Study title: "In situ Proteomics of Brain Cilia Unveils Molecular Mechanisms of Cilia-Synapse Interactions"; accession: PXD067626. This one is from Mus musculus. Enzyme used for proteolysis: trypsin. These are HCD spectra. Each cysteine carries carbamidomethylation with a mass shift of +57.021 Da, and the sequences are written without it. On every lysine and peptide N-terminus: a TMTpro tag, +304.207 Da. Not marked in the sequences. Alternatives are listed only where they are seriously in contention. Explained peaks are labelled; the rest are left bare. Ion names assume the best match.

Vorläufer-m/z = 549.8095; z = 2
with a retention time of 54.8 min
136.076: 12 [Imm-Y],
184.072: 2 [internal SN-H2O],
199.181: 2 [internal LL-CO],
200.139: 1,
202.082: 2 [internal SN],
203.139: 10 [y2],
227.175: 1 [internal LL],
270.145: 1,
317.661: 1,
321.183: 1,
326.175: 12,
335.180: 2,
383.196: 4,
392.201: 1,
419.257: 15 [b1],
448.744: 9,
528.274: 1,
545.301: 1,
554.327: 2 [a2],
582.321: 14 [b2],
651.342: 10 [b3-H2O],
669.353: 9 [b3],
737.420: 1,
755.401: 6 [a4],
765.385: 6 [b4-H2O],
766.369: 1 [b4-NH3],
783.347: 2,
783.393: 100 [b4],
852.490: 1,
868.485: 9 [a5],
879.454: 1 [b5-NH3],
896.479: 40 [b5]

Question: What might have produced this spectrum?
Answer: NYSNLLA
Estimated confidence: 98%

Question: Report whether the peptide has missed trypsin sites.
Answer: No site was missed.

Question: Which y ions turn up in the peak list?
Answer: y2.